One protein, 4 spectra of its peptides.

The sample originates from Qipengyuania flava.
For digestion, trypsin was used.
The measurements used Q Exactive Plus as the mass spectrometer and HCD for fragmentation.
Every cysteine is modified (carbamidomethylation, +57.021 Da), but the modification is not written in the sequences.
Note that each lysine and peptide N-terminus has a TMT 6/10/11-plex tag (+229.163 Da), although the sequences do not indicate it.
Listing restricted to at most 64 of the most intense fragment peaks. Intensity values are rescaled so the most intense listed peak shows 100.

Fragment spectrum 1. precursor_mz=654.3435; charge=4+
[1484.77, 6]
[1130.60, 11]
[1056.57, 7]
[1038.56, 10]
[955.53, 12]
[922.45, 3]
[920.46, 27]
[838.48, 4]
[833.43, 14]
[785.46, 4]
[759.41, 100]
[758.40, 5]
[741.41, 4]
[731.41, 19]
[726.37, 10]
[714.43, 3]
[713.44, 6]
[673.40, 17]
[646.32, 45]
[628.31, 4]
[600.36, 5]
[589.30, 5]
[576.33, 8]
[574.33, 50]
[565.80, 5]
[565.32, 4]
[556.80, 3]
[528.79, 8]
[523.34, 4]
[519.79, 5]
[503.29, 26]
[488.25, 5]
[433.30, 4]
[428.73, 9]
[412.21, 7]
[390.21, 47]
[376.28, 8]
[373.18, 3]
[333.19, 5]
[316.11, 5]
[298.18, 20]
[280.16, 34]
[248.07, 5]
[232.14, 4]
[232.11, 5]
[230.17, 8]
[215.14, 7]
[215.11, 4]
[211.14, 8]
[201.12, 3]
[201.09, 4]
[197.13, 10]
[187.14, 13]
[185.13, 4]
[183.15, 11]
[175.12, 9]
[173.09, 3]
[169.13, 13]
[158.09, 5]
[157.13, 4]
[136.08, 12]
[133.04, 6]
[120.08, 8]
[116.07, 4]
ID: EETGLPVTIAEDPLSCVALGTGR
Estimated probability: 99%
Annotated peaks:
- imm C(cam), 133.04
- IA-CO internal, 157.13
- y1-NH3, 158.09
- PV-CO internal, 169.13
- AE-CO internal, 173.09
- y1, 175.12
- LP-CO internal, 183.15
- IA internal, 185.13
- TI-CO internal, 187.14
- PV internal, 197.13
- AE internal, 201.09
- VT internal, 201.12
- LP internal, 211.14
- y2-NH3, 215.11
- TI internal, 215.14
- tag ion, 230.17
- y2, 232.14
- SC internal, 248.07
- PVT-H2O internal, 280.16
- PVT internal, 298.18
- AED internal, 316.11
- y3, 333.19
- y4-NH3, 373.18
- y4, 390.21
- b2, 488.25
- y5, 503.29
- y11-H2O++, 556.80
- y11++, 565.80
- y6, 574.33
- b3, 589.30
- b4-H2O, 628.31
- b4, 646.32
- y7, 673.40
- a5, 731.41
- b5, 759.41
- y8, 833.43
- y9, 920.46
- b7, 955.53
- b8-H2O, 1038.56
- b8, 1056.57
- y11, 1130.60
- b12, 1484.77

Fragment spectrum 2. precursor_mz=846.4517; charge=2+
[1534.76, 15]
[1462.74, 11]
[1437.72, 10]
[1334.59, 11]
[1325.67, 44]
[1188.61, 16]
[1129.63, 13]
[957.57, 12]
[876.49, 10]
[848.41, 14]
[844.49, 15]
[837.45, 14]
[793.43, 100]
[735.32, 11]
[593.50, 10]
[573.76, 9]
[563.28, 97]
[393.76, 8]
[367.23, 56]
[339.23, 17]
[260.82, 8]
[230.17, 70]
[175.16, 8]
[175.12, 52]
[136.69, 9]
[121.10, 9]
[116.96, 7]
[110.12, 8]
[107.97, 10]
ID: HHNLLIGDSTAER
Estimated probability: 99%
Annotated peaks:
- y1, 175.12
- tag ion, 230.17
- a1, 339.23
- b1, 367.23
- y5, 563.28
- y7, 735.32
- parent-H2O++, 837.45
- b5, 844.49
- y8, 848.41
- b6, 957.57
- b8, 1129.63
- y11, 1188.61
- y12, 1325.67

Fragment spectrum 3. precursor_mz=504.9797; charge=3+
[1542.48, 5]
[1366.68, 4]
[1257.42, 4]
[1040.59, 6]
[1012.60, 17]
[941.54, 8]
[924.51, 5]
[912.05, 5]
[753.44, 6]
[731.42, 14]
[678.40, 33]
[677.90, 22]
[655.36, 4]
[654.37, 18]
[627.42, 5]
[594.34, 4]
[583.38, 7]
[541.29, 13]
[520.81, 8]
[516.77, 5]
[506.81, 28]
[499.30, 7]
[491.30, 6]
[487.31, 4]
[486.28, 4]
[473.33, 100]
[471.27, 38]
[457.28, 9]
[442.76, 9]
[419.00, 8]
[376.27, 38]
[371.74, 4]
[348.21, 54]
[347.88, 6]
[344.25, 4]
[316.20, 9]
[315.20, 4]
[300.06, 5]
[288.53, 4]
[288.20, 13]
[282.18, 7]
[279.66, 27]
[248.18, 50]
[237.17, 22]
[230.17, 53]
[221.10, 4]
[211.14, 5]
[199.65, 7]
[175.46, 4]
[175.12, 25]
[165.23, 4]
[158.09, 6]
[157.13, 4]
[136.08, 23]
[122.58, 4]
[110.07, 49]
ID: GRDLVNGVPK
Estimated probability: 98%
Annotated peaks:
- tag ion, 230.17
- y2++, 237.17
- b3++, 279.66
- y1, 376.27
- b6++, 442.76
- b7++, 471.27
- y2, 473.33
- parent-NH3+++, 499.30
- b8++, 520.81
- b3-NH3, 541.29
- b4-NH3, 654.37
- b5-NH3, 753.44
- b7-NH3, 924.51
- b7, 941.54
- a8, 1012.60
- b8, 1040.59

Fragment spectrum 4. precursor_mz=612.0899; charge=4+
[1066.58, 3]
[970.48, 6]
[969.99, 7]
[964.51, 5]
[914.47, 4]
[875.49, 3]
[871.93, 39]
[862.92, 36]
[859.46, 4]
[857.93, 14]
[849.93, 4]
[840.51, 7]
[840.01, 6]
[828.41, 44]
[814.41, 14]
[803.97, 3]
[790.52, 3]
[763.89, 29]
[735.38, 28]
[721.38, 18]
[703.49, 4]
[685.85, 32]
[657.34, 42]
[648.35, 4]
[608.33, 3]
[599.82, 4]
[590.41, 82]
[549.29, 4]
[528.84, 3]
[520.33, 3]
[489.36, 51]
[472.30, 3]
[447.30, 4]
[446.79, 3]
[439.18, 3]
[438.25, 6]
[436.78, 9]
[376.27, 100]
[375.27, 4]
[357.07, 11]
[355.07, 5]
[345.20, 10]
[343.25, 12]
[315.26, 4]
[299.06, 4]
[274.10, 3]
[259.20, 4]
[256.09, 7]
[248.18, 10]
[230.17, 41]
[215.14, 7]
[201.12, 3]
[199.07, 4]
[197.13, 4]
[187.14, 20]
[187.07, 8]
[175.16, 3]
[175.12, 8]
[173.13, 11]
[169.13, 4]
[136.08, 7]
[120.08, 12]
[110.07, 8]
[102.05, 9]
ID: DFGVARPPEDGVGESITIK
Estimated probability: 99%
Annotated peaks:
- imm E, 102.05
- imm F, 120.08
- SI-CO internal, 173.13
- GE internal, 187.07
- IT-CO internal, 187.14
- IT-H2O internal, 197.13
- SI internal, 201.12
- IT internal, 215.14
- tag ion, 230.17
- GES-H2O internal, 256.09
- GES internal, 274.10
- b1, 345.20
- y1, 376.27
- b6++, 438.25
- PPED internal, 439.18
- y2, 489.36
- b3, 549.29
- y3, 590.41
- b9++, 599.82
- b4, 648.35
- b10++, 657.34
- b11++, 685.85
- y4, 703.49
- b12++, 735.38
- b13++, 763.89
- y5, 790.52
- b14++, 828.41
- b15-H2O++, 862.92
- b15++, 871.93
- b6, 875.49
- b17-H2O++, 969.99
- b17-NH3++, 970.48

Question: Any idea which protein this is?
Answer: Cell shape-determining protein MreB (mreB, A0A222EV78).

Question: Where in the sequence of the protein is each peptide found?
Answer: HHNLLIGDSTAER (205-217), DFGVARPPEDGVGESITIK (221-239), GRDLVNGVPK (240-249), EETGLPVTIAEDPLSCVALGTGR (311-333).

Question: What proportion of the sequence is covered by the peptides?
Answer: Residue count: 65 covered of 347 total (19%).